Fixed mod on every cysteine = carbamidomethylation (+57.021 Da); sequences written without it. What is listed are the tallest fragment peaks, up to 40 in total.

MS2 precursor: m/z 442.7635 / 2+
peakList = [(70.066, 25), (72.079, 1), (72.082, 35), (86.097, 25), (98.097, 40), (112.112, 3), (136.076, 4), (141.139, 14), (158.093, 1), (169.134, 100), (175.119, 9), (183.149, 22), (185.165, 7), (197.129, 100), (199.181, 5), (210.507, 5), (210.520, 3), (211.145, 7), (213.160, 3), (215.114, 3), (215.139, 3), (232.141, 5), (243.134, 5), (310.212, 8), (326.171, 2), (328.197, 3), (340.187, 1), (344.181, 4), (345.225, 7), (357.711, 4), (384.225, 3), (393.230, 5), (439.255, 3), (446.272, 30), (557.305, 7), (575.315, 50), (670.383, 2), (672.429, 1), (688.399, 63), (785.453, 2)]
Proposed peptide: unknown
Neutral mass: 883.512 Da

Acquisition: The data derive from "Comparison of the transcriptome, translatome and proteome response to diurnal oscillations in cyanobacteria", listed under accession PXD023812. The material is from Synechocystis sp. PCC 6803 substr. GT-I. Proteins were cut into peptides with trypsin. Data were collected with HCD fragmentation on Q Exactive HF.